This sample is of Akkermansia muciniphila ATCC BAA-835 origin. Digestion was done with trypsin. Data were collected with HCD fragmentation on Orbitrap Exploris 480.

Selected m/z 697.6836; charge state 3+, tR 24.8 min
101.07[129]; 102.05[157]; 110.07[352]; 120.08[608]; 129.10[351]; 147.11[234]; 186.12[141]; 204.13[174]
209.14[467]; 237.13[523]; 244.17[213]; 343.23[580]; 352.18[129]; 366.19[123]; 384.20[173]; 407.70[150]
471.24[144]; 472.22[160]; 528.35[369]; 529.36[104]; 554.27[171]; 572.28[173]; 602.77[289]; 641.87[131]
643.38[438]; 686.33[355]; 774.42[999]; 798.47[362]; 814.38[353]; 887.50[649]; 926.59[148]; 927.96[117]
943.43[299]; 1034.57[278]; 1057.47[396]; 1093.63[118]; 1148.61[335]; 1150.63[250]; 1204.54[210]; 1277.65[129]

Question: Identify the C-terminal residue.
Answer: K (lysine).

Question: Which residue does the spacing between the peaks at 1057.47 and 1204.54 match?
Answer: Delta = 147.07; match: phenylalanine (F) (residue mass 147.07).

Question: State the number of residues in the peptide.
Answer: It has 18 residues.

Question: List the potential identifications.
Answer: HVFSTNQENFLMDGKPVK (confidence 99%)

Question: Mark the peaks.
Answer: Imm-Q (101.07), Imm-E (102.05), Imm-H (110.07), Imm-F (120.08), y1-H2O (129.10), y1 (147.11), GK internal (186.12), a2 (209.14), b2 (237.13), y3 (343.23), b3-H2O (366.19), b3 (384.20), b7++ (407.70), b4 (471.24), b8++ (472.22), y5 (528.35), b5-H2O (554.27), b5 (572.28), b10++ (602.77), y6 (643.38), b6 (686.33), y7 (774.42), b7 (814.38), y8 (887.50), y16++ (927.96), b8 (943.43), y9 (1034.57), b9 (1057.47), y10 (1148.61), b10 (1204.54), y11 (1277.65)